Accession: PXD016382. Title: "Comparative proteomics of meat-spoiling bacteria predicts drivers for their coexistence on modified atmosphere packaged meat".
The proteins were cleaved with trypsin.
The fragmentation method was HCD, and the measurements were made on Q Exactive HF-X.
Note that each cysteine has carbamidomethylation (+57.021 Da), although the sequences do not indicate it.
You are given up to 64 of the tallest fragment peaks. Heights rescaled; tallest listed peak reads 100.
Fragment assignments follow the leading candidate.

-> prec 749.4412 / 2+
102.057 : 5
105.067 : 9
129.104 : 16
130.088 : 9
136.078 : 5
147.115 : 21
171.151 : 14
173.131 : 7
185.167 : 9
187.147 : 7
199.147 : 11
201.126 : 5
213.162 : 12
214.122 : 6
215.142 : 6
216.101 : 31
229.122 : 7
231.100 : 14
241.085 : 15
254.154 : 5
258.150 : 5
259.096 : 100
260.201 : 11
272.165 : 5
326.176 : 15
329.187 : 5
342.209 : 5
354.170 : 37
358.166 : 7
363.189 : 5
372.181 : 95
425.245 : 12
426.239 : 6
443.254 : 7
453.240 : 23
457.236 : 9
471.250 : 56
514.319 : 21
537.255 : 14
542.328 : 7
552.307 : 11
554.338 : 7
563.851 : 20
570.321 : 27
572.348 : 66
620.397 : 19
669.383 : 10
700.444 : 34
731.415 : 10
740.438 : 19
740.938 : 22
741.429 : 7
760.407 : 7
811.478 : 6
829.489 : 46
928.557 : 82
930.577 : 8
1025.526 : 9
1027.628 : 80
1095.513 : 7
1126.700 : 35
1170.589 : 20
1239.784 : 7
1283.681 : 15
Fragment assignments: {"102.057": "a1", "129.104": "y1-H2O", "130.088": "y1-NH3", "147.115": "y1", "171.151": "internal-VV-CO", "185.167": "internal-IV-CO", "199.147": "internal-VV", "201.126": "internal-VE-CO", "213.162": "internal-IV", "216.101": "internal-SQ", "229.122": "internal-VE", "231.100": "a2", "241.085": "b2-H2O", "258.150": "internal-EK", "259.096": "b2", "260.201": "y2", "329.187": "internal-SQL", "342.209": "y6-NH3++", "354.170": "b3-H2O", "372.181": "b3", "426.239": "internal-PSQL", "443.254": "a4", "453.240": "b4-H2O", "471.250": "b4", "514.319": "y9++", "542.328": "a5", "552.307": "b5-H2O", "554.338": "y5-H2O", "563.851": "y10++", "570.321": "b5", "572.348": "y5", "620.397": "y11++", "700.444": "y6", "740.438": "p-H2O++", "740.938": "p-H2O++ 13C", "811.478": "y7-H2O", "829.489": "y7", "928.557": "y8", "1027.628": "y9", "1126.700": "y10", "1239.784": "y11"}
Top candidate: EEIVVVEKPSQLK
Est. probability: 99%
Intensity explained: 83%
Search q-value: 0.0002
Source protein: BMP family protein (RAK27_09345, A0AAW9JQV6)
Position in protein: 342-354
Taxon: Carnobacterium maltaromaticum